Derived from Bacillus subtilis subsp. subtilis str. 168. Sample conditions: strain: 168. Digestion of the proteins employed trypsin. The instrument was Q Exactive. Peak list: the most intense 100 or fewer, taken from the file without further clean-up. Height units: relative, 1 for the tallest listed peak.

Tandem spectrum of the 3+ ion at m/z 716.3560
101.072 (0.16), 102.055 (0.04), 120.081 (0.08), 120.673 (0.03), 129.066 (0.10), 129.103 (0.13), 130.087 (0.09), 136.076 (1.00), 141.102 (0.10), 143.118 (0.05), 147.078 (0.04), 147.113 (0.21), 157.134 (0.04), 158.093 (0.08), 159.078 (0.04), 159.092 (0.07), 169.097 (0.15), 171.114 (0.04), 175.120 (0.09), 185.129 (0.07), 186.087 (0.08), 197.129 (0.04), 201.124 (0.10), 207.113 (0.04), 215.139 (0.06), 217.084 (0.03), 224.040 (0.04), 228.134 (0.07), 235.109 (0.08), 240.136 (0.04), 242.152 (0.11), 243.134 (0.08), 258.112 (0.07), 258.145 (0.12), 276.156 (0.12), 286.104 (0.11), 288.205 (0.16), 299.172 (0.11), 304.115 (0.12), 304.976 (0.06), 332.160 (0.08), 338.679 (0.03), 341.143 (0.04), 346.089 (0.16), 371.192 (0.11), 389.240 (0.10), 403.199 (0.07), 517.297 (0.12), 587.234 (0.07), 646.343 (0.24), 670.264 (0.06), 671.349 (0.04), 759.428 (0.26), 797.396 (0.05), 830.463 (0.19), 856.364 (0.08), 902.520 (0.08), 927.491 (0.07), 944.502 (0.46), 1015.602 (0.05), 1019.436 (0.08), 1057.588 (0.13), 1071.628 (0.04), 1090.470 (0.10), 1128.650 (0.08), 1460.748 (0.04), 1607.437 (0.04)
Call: GAN[+0.9840]DDITPAYALNALEQIEK [95%]
Mods: deamidation on N3
Chemical formula: C93H147N23O35
Calculated mass: 2146.0430 Da
Precursor error: +1.5 ppm
Bonds covered: 13 of 19
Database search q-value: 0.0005
From protein: Ribokinase (rbsK, P36945)
Precursor neutral mass: 2146.046 Da
Order not fixed by the main ion series: G1-A2, N3-I6, T7-A9
Interpreted peaks:
m/z 136.076: imm Y
m/z 944.502: y8
m/z 759.428: y6
m/z 646.343: y5
m/z 147.113: y1
m/z 830.463: y7
m/z 101.072: a2
m/z 346.089: int N[+0.9840]DD
m/z 169.097: int PA
m/z 1057.588: y9
m/z 129.103: y1-H2O
m/z 258.145: y2-H2O
m/z 517.297: y4
m/z 276.156: y2
m/z 242.152: int QI
m/z 299.172: int ALN
m/z 371.192: int LEQ
m/z 389.240: y3
m/z 1090.470: b11
m/z 129.066: b2
m/z 141.102: int PA-CO
m/z 130.087: y1-NH3
m/z 1019.436: b10
m/z 158.093: int NA-CO
m/z 332.160: int PAY
m/z 235.109: int AY
m/z 856.364: b9
m/z 243.134: int LE
m/z 186.087: int NA
m/z 587.234: b6
m/z 228.134: int LN
m/z 403.199: int PAYA
m/z 185.129: int AL
m/z 927.491: y8-NH3
m/z 215.139: int IT
m/z 670.264: b7-H2O
m/z 102.055: imm E
m/z 207.113: int AY-CO
m/z 197.129: int IT-H2O
m/z 157.134: int AL-CO